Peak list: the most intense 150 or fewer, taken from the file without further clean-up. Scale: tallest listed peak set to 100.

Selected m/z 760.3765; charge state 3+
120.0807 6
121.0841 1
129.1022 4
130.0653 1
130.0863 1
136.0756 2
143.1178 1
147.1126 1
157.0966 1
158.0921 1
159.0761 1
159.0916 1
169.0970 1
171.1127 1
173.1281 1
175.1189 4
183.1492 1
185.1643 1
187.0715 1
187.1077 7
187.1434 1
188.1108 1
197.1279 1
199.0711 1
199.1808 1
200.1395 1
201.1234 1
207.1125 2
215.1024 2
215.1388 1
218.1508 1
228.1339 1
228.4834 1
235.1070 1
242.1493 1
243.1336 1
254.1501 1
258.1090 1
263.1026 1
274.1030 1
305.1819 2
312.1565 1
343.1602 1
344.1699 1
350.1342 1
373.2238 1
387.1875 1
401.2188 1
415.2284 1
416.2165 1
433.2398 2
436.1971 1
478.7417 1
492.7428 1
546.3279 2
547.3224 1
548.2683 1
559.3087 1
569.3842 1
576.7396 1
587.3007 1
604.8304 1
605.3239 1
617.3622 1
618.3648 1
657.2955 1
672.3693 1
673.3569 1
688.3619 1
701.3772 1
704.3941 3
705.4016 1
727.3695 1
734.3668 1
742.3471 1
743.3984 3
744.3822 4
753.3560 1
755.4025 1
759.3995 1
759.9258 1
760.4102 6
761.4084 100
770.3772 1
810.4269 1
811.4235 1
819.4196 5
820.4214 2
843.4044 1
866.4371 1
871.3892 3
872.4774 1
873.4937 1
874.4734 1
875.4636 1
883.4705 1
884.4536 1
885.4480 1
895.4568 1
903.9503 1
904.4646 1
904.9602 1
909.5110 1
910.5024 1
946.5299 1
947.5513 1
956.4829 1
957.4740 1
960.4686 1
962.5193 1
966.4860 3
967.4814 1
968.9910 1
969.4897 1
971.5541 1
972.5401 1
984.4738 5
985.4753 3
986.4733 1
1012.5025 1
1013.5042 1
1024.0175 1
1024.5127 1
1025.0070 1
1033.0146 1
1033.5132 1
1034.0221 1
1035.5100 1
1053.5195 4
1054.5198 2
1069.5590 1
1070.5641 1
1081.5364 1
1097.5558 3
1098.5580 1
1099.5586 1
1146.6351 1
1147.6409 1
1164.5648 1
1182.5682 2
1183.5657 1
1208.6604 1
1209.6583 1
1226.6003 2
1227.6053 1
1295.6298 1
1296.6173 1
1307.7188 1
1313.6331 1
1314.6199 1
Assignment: DVQENRELLESFDSALQSAK (prob. 99%)
PTMs: none | Precursor error: -0.0 ppm | Share of listed intensity explained: 38% | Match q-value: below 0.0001 | Order taken from the database: D1-V2, N5-R6
Fragment matches: 147.1126 is y(1), 218.1508 is y(2), 305.1819 is y(3), 433.2398 is y(4), 546.3279 is y(5), 617.3622 is y(6), 704.3941 is y(7), 819.4196 is y(8), 966.4860 is y(9), 1053.5195 is y(10), 1182.5682 is y(11), 904.4646 is y(16)++, 968.9910 is y(17)++, 1033.0146 is y(18)++, 215.1024 is b(2), 343.1602 is b(3), 742.3471 is b(6), 871.3892 is b(7), 436.1971 is b(7)++, 984.4738 is b(8), 492.7428 is b(8)++, 1097.5558 is b(9), 1226.6003 is b(10), 1313.6331 is b(11), 129.1022 is y(1)-H2O, 130.0863 is y(1)-NH3, 200.1395 is y(2)-H2O, 201.1234 is y(2)-NH3, 415.2284 is y(4)-H2O, 416.2165 is y(4)-NH3, 1035.5100 is y(10)-H2O, 1164.5648 is y(11)-H2O, 895.4568 is y(16)-H2O++, 960.4686 is y(17)-NH3++, 1024.0175 is y(18)-H2O++, 1296.6173 is b(11)-NH3, 187.1077 is a(2), 956.4829 is a(8), 1069.5590 is a(9), 159.0761 is int SA, 207.1125 is int SF-CO, 215.1388 is int EL-CO, 228.1339 is int VQ, 235.1070 is int SF, 242.1493 is int LQ, 243.1336 is int EL, 258.1090 is int QE, 263.1026 is int FD, 274.1030 is int DSA, 350.1342 is int SFD, 387.1875 is int DSAL, 120.0807 is imm. F, 121.0841 is imm. F M+1, 188.1108 is a(2) M+1, 618.3648 is y(6) M+1, 705.4016 is y(7) M+1, 820.4214 is y(8) M+1, 904.9602 is y(16)++ M+1, 967.4814 is y(9) M+1, 969.4897 is y(17)++ M+1, 985.4753 is b(8) M+1, 986.4733 is b(8) M+2, 1024.5127 is y(18)-H2O++ M+1, 1025.0070 is y(18)-H2O++ M+2, 1033.5132 is y(18)++ M+1, 1034.0221 is y(18)++ M+2, 1054.5198 is y(10) M+1, 1070.5641 is a(9) M+1, 1098.5580 is b(9) M+1, 1099.5586 is b(9) M+2, 1183.5657 is y(11) M+1, 1227.6053 is b(10) M+1

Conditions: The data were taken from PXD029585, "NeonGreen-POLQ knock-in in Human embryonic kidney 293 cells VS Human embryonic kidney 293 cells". The sample was prepared from Homo sapiens. Sample conditions: strain: HEK-293T; material: nuclear extract; extract: mNeonGreen-Trap immunoprecipitation. The protease here was trypsin. Spectra were acquired by HCD fragmentation; the instrument was Orbitrap Exploris 480.